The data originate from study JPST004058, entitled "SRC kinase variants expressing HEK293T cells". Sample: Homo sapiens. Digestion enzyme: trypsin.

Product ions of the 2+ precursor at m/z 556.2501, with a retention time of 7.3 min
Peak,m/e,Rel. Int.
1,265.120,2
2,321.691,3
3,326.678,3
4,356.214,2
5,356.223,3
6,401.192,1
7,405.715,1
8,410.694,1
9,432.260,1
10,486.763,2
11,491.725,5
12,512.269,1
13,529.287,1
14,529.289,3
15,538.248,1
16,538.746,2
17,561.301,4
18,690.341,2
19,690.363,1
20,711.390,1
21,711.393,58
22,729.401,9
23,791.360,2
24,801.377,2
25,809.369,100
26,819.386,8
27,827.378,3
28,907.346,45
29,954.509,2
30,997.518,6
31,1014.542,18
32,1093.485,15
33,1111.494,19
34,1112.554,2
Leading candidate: EYEEEERK
Estimated confidence: 90%
PTMs: none
Chemical formula: C46H70N12O20
Explained intensity: 13%
Cleavages seen: 5 of 7
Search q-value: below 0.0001
Protein: Hsp90 co-chaperone Cdc37 (CDC37, Q16543)
Position in protein: 277-284
Neutral mass: 1110.486 Da
What each peak is:
- a2, 265.12
- y6-18^2, 401.19
- y3, 432.26
- y7^2, 491.73
- y4, 561.30
- y5, 690.34
- y6-18, 801.38
- y6, 819.39
- precursor, 1111.49